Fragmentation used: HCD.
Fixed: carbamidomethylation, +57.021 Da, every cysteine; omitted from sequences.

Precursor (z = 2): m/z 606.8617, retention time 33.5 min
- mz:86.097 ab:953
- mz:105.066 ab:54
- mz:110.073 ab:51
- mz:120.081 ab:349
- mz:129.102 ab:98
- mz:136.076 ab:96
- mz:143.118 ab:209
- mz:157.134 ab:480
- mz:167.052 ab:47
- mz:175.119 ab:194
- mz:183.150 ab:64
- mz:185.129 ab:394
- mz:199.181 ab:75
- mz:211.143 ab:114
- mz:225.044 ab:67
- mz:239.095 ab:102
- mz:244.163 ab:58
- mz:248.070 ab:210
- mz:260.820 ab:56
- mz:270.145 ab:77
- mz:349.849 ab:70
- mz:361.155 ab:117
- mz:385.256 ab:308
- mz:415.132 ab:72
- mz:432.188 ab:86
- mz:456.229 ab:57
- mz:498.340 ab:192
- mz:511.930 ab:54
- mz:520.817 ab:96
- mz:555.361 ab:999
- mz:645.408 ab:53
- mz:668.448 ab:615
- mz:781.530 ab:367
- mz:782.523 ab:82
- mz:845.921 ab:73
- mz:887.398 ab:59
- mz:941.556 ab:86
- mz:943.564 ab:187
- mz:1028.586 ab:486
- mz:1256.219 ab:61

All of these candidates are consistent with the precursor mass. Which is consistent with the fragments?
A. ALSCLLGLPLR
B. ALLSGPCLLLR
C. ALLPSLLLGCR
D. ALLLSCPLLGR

A

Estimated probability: 0.99
Assignments: 175.119 = y1, 385.256 = y3, 498.340 = y4, 555.361 = y5, 668.448 = y6, 781.530 = y7, 941.556 = y8, 1028.586 = y9, 185.129 = b2, 432.188 = b4, 157.134 = a2, 244.163 = a3, 183.150 = int. LP-28, 211.143 = int. LP, 248.070 = int. SC, 361.155 = int. LSC, 86.097 = imm. L/I